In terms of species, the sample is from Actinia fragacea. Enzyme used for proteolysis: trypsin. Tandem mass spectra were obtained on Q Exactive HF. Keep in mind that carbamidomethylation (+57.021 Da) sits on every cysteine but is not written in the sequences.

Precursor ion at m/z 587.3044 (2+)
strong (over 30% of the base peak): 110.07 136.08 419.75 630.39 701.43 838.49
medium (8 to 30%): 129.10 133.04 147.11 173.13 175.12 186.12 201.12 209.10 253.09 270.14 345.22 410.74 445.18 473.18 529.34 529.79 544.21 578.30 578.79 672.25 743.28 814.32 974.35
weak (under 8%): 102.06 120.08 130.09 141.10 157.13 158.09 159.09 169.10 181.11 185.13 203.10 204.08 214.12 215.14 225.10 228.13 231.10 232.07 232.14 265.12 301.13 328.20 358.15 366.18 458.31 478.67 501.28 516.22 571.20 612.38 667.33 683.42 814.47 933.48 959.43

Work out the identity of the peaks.
175.12: y1; 345.22: y3; 458.31: y4; 529.34: y5; 630.39: y6; 701.43: y7; 838.49: y8; 419.75: y8^2; 501.28: y9^2; 529.79: y10^2; 473.18: b4; 544.21: b5; 158.09: y1-NH3; 328.20: y3-NH3; 612.38: y6-H2O; 683.42: y7-H2O; 410.74: y8-H2O^2; 445.18: a4; 516.22: a5; 578.30: prec-H2O^2; 578.79: prec-NH3^2; 157.13: internal AI-CO; 181.11: internal HA-CO; 185.13: internal AI; 209.10: internal HA; 301.13: internal YH; 358.15: internal GYH; 110.07: H immonium; 136.08: Y immonium

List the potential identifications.
- DGYHATAIGIR (0.99)

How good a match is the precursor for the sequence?
The m/z calculates to 587.3042, so the error is +0.4 ppm.

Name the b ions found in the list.
b4 and b5.

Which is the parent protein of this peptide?
Uncharacterized protein LOC116306407 (LOC116306407, A0A6P8IYR6, Actinia tenebrosa), residues 255 to 265.